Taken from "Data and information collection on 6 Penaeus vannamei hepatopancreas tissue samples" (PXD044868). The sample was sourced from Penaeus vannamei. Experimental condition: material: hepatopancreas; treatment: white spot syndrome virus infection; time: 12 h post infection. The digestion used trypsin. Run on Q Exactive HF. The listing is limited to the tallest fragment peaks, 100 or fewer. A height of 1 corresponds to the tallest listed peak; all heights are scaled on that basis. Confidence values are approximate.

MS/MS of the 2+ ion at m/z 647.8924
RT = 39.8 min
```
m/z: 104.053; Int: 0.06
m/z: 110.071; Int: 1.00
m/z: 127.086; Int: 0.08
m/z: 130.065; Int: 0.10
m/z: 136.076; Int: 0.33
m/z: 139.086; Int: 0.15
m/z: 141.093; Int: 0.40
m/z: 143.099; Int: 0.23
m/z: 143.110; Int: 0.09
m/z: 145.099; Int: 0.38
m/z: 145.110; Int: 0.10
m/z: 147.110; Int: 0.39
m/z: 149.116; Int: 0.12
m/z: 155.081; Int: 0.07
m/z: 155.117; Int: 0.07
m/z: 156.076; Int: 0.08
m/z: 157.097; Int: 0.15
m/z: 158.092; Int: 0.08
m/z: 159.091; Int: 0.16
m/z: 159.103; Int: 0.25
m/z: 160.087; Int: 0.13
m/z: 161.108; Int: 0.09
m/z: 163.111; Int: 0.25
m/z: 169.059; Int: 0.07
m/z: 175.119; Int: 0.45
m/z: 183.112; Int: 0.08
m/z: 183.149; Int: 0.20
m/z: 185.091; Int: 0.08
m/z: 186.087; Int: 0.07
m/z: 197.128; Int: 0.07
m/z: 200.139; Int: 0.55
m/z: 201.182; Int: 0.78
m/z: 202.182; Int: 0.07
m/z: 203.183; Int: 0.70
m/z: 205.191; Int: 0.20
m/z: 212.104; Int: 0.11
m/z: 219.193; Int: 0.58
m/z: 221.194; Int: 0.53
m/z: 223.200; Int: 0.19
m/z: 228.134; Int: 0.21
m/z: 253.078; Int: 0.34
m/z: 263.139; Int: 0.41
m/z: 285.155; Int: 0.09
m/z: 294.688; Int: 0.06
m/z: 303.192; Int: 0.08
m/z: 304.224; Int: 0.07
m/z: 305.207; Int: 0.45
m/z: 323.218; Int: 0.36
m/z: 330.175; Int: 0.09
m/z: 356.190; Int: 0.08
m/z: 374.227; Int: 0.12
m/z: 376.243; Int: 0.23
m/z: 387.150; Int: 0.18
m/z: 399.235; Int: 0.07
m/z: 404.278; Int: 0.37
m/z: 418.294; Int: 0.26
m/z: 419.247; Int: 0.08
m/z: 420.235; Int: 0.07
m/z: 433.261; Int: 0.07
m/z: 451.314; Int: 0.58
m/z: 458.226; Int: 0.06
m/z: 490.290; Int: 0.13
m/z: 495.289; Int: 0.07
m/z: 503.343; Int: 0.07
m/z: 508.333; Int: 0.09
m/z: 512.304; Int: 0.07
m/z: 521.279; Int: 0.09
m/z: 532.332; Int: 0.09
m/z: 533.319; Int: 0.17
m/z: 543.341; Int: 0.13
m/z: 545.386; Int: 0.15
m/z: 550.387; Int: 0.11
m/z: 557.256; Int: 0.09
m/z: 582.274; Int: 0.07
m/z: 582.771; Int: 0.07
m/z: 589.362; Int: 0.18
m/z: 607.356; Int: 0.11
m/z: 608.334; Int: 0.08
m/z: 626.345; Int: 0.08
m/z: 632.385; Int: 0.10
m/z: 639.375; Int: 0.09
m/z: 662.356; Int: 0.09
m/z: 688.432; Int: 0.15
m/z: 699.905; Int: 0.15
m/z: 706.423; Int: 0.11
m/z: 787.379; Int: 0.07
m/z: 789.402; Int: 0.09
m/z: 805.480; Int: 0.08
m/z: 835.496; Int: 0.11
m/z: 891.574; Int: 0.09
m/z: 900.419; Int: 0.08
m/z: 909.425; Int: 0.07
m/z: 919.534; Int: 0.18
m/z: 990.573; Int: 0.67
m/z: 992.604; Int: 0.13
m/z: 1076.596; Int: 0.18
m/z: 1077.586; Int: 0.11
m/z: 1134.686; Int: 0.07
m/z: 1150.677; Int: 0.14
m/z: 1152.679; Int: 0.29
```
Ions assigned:
  175.12 y1
  607.36 y5
  706.42 y6
  805.48 y7
  919.53 y8
  376.24 b1
  490.29 b2
  589.36 b3
  688.43 b4
  835.50 b5
  158.09 y1-NH3
  330.18 y3-NH3
  639.38 prec-NH3^2
Assignment: [+304.2054]-ANVVFITAR [90%]
Modifications: an iTRAQ 8-plex tag on the N-terminus
Calculated monoisotopic mass: 1293.7712 Da
Error: -0.7 ppm
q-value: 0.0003
Measured neutral mass: 1293.770 Da
Order not fixed by the main ion series: I6-A8